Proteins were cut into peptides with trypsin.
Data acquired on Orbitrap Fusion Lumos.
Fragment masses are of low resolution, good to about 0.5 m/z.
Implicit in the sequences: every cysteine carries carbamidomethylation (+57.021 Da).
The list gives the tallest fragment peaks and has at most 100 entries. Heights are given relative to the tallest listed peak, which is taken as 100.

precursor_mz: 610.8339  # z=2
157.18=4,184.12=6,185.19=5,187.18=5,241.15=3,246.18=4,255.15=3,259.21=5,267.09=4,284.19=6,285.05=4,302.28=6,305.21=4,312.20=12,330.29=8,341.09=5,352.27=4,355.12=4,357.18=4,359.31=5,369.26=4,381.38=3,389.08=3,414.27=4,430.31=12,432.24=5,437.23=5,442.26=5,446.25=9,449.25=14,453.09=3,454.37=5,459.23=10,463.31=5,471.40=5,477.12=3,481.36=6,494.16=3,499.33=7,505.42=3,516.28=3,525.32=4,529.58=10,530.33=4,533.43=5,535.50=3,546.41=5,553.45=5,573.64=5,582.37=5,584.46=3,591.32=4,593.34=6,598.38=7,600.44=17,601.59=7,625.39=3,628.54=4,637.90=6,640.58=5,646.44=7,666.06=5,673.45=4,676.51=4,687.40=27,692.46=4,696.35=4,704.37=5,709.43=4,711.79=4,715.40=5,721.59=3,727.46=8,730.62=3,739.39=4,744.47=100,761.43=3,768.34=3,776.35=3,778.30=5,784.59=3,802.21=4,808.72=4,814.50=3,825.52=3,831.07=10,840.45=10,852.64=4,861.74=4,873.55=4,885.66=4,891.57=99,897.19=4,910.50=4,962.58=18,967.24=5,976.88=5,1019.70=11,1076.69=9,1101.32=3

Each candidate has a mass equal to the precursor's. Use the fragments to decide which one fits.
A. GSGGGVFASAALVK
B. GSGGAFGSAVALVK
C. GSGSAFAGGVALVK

It is B, GSGGAFGSAVALVK. b and y ions matched in the spectrum: 11 for A, 18 for B and 9 for C.

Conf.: 99%
Peak labels:
246.18,y2+
359.31,y3+
430.31,y4+
529.58,y5+
600.44,y6+
687.40,y7+
744.47,y8+
891.57,y9+
446.25,y9++
962.58,y10+
1019.70,y11+
1076.69,y12+
259.21,b4+
330.29,b5+
727.46,y8-NH3+
873.55,y9-H2O+
184.12,b3-H2O+
241.15,b4-H2O+
312.20,b5-H2O+
459.23,b6-H2O+
516.28,b7-H2O+
302.28,a5+
449.25,a6+
601.59,y6+ isotope